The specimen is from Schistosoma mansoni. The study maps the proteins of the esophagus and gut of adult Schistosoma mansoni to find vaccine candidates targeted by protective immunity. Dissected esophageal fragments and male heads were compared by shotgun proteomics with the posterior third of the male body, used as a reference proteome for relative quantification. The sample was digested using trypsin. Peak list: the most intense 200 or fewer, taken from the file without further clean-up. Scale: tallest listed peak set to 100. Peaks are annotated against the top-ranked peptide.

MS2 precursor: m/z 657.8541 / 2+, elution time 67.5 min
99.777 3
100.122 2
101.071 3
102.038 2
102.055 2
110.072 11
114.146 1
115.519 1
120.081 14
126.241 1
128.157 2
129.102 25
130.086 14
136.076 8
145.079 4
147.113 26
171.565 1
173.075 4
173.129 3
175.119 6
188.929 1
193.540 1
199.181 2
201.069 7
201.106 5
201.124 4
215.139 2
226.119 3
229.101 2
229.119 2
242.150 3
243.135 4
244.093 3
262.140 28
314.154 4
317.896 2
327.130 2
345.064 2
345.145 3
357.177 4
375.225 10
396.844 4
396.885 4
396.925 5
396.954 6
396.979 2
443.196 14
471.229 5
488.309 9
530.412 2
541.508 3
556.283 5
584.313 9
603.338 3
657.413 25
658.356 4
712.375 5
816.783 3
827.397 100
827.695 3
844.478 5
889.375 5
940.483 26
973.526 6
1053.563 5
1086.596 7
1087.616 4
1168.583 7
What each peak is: no assignments
Best hit: not identified